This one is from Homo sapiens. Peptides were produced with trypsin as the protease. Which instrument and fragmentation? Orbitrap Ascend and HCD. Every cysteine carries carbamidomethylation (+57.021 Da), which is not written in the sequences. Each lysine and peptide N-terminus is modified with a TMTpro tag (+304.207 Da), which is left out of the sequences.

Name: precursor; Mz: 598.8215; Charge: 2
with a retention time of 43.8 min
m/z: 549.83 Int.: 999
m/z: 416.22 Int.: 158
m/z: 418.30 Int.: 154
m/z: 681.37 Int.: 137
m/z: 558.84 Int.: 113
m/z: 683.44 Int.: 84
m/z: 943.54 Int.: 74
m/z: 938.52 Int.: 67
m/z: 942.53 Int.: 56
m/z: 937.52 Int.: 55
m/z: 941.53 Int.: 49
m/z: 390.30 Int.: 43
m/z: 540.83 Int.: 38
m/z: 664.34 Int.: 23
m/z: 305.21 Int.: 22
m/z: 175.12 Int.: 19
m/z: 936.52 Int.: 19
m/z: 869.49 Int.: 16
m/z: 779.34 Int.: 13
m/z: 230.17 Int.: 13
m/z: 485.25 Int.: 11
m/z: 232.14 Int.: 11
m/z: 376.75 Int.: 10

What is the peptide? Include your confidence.
1. LPVS(ph)PSGR	almost certain, 99%

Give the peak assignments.
175.12 → y(1)
232.14 → y(2)
305.21 → whole tag
390.30 → a(1)
416.22 → y(4)
418.30 → b(1)
485.25 → y(5)-H3PO4
549.83 → prec-H3PO4++
681.37 → y(7)-H3PO4
683.44 → b(4)-H3PO4
779.34 → y(7)